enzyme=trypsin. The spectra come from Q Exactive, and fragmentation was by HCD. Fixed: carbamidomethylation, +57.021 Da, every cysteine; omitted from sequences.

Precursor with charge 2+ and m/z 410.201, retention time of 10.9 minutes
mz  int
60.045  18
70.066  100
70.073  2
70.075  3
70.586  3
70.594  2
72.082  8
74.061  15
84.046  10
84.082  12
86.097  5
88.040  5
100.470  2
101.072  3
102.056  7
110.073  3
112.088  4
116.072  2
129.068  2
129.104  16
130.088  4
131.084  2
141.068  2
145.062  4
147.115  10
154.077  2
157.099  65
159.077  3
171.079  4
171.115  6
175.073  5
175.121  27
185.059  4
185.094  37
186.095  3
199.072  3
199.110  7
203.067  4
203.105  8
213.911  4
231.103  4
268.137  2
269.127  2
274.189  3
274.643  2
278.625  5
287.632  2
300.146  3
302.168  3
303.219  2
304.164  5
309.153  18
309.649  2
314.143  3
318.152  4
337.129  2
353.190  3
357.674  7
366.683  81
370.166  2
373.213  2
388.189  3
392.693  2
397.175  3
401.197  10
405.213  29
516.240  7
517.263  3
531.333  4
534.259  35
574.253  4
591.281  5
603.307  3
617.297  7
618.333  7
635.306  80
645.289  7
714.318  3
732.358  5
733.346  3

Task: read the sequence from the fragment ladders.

Charge 2+ and m/z 410.201 put the neutral mass of the precursor at 818.387 Da.

Beginning at water plus a proton (19.018), read the y ions from the C-terminus:
y1 175.121: +156.103 = R
y2 304.164: +129.043 = E
y3 405.213: +101.049 = T
y4 534.259: +129.046 = E
y5 635.306: +101.047 = T
y6 732.358: +97.052 = P
Delta mass, final y ion to intact peptide (MH+): 87.04 = S

Here is the b series, read from the N-terminus and starting from a proton (1.007):
b2 185.094: +184.087 = perhaps P + S (order unknown)
b 516.240: +331.146 = residues left unassigned
What is left from the last b ion to MH+ less water: 285.14 = perhaps E + R, or V + W (order unknown)

The peptide assignment is SPTETER, for which the calculated mass is 818.377 Da.

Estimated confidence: high, 99%
Fragment annotation:
m/z 60.045: a1
m/z 70.066: imm P
m/z 74.061: imm T
m/z 84.046: imm E-H2O
m/z 102.056: imm E
m/z 112.088: imm R-NH3
m/z 157.099: a2
m/z 171.115: int. PT-CO
m/z 175.121: y1
m/z 185.094: b2
m/z 186.095: b2 iso1
m/z 199.110: int. PT
m/z 304.164: y2
m/z 309.153: y5-H2O^2
m/z 318.152: y5^2
m/z 357.674: y6-H2O^2
m/z 366.683: y6^2
m/z 388.189: y3-NH3
m/z 397.175: b4-H2O
m/z 401.197: prec-H2O^2
m/z 405.213: y3
m/z 516.240: b5
m/z 534.259: y4
m/z 617.297: y5-H2O
m/z 635.306: y5
m/z 732.358: y6